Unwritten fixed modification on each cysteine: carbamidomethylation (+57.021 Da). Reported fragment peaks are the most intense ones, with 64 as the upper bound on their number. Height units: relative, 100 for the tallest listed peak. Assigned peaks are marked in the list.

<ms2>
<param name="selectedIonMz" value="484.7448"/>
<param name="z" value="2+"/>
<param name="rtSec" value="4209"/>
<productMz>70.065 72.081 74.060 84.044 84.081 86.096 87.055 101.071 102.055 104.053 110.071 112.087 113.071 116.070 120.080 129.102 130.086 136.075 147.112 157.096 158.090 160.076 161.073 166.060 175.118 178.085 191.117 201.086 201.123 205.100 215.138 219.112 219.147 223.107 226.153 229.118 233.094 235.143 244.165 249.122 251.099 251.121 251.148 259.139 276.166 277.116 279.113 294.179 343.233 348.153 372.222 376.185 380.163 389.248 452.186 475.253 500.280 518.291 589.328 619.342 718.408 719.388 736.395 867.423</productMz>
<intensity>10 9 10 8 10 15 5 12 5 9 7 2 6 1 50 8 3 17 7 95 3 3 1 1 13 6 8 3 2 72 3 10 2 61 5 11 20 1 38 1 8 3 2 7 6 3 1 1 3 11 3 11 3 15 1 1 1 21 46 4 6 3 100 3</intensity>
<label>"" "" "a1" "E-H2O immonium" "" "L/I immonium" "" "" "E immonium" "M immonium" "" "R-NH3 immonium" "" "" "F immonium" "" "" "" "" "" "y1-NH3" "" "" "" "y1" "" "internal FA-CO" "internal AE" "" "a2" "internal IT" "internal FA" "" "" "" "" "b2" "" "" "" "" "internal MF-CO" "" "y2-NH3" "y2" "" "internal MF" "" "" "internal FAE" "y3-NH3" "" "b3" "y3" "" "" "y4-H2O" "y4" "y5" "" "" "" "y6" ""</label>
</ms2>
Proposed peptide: TMFAEITR
ID confidence: very high, 99%
Alternative assignments: none
Theoretical neutral mass: 967.4797 Da; Precursor error: -4.8 ppm; Residues the ladder does not order: T1-M2

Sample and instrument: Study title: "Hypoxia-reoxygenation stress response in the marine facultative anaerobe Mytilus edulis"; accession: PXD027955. Sample organism: Mytilus edulis. Sample details: material: digestive gland mitochondria; extract: phosphoprotein enrichment; treatment: hypoxia-reoxygenation (10 min anoxia, 15 min reoxygenation). Protease used: trypsin. Analysis was carried out on Q Exactive.